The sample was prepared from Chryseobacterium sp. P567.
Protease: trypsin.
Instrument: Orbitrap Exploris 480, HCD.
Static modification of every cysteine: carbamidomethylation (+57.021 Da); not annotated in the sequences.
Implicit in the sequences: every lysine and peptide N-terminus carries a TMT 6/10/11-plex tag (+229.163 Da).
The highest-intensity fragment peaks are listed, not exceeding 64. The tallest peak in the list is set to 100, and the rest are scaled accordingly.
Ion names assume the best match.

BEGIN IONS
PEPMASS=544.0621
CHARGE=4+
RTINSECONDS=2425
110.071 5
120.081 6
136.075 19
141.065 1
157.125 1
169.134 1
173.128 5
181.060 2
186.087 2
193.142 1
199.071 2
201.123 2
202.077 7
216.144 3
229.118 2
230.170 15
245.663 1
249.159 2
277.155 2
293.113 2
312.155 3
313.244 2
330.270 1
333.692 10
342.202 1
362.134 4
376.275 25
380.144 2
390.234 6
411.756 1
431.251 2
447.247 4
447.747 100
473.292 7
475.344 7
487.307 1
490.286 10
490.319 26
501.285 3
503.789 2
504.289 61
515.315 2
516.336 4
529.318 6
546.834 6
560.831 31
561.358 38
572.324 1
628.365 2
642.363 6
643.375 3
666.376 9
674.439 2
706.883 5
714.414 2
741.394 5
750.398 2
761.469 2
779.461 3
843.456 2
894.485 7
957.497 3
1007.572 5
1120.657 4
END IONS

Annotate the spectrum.
- 376.28: y1 +K
- 490.32: y2 +N
- 245.66: y2(2+)
- 561.36: y3 +A
- 674.44: y4 +I
- 761.47: y5 +S
- 529.32: b3 +GLE
- 666.38: b4 +H
- 333.69: b4(2+)
- 779.46: b5 +I
- 390.23: b5(2+)
- 894.49: b6 +D
- 447.75: b6(2+)
- 1007.57: b7 +I
- 504.29: b7(2+)
- 1120.66: b8 +L
- 560.83: b8(2+)
- 642.36: b9(2+) +Y
- 706.88: b10(2+) +E
- 750.40: b11(2+) +S
- 473.29: y2-17
- 741.39: b11-18(2+)
- 173.13: int(SI-28)
- 186.09: int(AN)
- 201.12: int(SI)
- 229.12: int(ID)
- 249.16: int(LY-28)
- 277.16: int(LY)
- 293.11: int(YE)
- 342.20: int(IDI)
- 362.13: int(YES-18)
- 380.14: int(YES)
- 110.07: immonium H
- 136.08: immonium Y
- 230.17: tag ion

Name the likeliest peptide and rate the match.
GLEHIDILYESIANK - secure

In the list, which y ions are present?
y1, y2, y3, y4 and y5.

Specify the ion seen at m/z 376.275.
m/z 376.275 is y1: the last residue (K), charge 1+.

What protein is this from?
WYL domain-containing protein (EG352_21540, A0AAD0Z043, Chryseobacterium indologenes), residues 150 to 164; it is shared, with other genes numbering 1.

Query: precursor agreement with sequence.
The calculated m/z comes out at 544.0622, for an error of -0.1 ppm.